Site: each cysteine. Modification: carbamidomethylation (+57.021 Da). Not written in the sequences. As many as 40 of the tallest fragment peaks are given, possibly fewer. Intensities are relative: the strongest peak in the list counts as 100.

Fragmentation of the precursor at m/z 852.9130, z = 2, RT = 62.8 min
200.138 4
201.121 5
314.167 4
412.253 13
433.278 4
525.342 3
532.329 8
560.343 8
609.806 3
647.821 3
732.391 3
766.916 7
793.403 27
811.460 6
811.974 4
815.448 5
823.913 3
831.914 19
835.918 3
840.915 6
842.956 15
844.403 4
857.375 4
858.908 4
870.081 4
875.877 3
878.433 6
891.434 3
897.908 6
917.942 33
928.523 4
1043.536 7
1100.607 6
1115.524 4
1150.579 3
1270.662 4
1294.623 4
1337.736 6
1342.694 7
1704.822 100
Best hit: SMTGGEDVIYLGTFSK 60%
Observed mass: 1703.811 Da
Peaks accounted for: 844.403 (prec-NH3 2+); 928.523 (y8); 1704.822 (prec)

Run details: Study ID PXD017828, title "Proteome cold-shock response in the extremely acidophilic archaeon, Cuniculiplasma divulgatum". The specimen is from Cuniculiplasma divulgatum. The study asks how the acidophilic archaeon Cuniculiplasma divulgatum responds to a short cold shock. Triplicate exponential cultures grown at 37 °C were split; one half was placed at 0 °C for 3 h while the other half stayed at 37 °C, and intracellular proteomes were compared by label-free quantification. For digestion, trypsin was used.